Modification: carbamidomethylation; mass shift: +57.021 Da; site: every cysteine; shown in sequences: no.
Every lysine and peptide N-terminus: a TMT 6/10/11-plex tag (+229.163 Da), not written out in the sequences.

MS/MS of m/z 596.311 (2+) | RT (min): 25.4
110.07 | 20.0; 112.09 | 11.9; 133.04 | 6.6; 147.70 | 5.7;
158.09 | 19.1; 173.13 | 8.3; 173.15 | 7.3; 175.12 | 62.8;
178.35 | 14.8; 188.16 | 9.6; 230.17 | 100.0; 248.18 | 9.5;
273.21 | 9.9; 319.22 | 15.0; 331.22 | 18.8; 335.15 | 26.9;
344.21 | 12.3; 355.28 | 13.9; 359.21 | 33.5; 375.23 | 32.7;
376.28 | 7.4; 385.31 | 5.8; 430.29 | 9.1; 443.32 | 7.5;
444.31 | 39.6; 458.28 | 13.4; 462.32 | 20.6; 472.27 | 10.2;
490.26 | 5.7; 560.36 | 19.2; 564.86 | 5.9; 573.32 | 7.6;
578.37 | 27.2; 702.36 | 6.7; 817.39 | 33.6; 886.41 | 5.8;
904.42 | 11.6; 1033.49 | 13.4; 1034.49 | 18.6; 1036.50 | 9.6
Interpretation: NQTEDSLR (99%)
Mods: only the fixed ones
Explained intensity: 45%
Bond coverage: 7 of 7
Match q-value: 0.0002
Neutral mass: 1190.607 Da
Order taken from the database: none
Matched peaks:
m/z 230.17: cleaved tag
m/z 175.12: y1
m/z 817.39: b5
m/z 375.23: y3
m/z 158.09: y1-NH3
m/z 344.21: b1
m/z 112.09: imm. R-NH3
m/z 904.42: b6
m/z 472.27: b2
m/z 573.32: b3
m/z 702.36: b4
m/z 886.41: b6-H2O
m/z 490.26: y4

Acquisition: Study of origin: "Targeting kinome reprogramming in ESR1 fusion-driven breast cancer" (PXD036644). Organisms in this study: Homo sapiens and Mus musculus. The study profiles proteome, phosphoproteome and enriched kinome of estrogen receptor-positive breast cancer patient-derived xenograft tumors, including ESR1 fusion-driven models, to find kinase reprogramming that could be targeted. Tumors were compared in multiplexed TMT experiments with deep fractionation and by targeted kinobead assays. Digest: trypsin. Mass spectrometer: LTQ Orbitrap. Fragmentation method: HCD.